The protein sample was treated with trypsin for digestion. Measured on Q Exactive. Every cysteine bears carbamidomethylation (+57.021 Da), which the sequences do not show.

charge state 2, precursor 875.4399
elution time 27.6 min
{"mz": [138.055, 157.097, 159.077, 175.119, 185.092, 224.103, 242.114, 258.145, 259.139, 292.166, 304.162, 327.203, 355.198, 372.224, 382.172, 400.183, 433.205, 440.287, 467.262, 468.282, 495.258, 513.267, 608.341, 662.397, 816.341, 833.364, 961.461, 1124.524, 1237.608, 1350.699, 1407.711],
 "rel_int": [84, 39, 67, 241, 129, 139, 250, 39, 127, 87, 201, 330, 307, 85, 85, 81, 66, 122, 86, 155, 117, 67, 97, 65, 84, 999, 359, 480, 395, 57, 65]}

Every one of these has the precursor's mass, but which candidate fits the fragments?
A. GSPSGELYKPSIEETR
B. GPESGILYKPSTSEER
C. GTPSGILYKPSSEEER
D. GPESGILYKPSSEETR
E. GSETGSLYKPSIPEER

C, that is, GTPSGILYKPSSEEER. Looking at matched b and y ions, we get 2 for A, 3 for B, 12 for C, 1 for D and 3 for E.

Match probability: 0.99
Assigned peaks: {"y1": 175.119, "y2": 304.162, "y3": 433.205, "y7": 833.364, "y8": 961.461, "y9": 1124.524, "y10": 1237.608, "y11": 1350.699, "y12": 1407.711, "b2": 159.077, "b5": 400.183, "b6": 513.267, "y7-17": 816.341, "b5-18": 382.172, "b6-18": 495.258, "b7-18": 608.341, "internal PS-28": 157.097, "internal PS": 185.092, "internal PSG-18": 224.103, "internal PSG": 242.114, "internal SGI": 258.145, "internal YK": 292.166, "internal PSGI": 355.198, "internal PSGIL": 468.282}